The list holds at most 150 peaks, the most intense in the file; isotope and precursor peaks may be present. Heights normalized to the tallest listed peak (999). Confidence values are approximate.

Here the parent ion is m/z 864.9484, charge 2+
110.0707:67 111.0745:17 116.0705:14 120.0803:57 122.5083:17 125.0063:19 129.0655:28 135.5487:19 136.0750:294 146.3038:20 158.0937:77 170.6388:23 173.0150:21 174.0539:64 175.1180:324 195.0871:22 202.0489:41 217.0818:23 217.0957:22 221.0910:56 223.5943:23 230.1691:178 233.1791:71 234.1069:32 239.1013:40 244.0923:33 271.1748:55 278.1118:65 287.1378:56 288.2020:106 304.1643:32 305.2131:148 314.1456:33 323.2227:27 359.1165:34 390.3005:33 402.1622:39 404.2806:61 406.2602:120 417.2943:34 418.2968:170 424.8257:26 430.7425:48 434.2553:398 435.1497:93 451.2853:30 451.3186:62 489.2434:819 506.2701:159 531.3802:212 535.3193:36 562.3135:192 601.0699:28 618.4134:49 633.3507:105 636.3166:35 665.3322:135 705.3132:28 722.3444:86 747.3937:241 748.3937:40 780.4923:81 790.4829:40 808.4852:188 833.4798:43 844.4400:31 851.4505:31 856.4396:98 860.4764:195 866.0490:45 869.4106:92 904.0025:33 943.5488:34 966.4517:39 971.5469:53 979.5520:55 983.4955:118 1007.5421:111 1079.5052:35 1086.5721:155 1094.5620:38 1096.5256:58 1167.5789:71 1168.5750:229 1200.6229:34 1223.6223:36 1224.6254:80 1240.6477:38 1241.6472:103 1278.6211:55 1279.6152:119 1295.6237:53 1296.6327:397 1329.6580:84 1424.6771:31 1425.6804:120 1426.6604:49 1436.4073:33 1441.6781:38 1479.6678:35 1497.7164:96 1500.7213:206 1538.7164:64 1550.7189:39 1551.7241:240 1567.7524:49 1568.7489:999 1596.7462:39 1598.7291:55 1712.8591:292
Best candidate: [+304.2071]-EQANLFSEW[+31.9898]LR
Probability: 90%
Mods: a TMTpro tag on the N-terminus and dioxidation on W9
Elemental formula: C71[13C]7H118N18[15N]2O24
Calculated monoisotopic mass: 1727.8803 Da
Backbone bonds with an ion: 9 of 10
Measured neutral mass: 1727.882 Da
Order not fixed by the main ion series: S7-E8
Peaks accounted for:
120.0803 imm F
158.0937 y1-NH3
175.1180 y1
271.1748 y2-NH3
288.2020 y2
305.2131 whole tag
314.1456 int QAN
406.2602 a1
434.2553 b1
435.1497 int SEW[+31.9898]
489.2434 y3-NH3
506.2701 y3
562.3135 b2
633.3507 b3
705.3132 y5-NH3
722.3444 y5
747.3937 b4
748.3937 b4 13C
860.4764 b5
869.4106 y6
979.5520 a6
1007.5421 b6
1079.5052 y8-NH3
1167.5789 y9
1223.6223 b8
1295.6237 y10
1441.6781 b9

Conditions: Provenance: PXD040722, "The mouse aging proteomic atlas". Source species: Mus musculus. The sample: strain: C57BL/6J; genotype: wild type; mixed in run: ages 6, 15, 24 and 30 months. The peptides result from digestion with trypsin. Spectrometer: Orbitrap Fusion Lumos.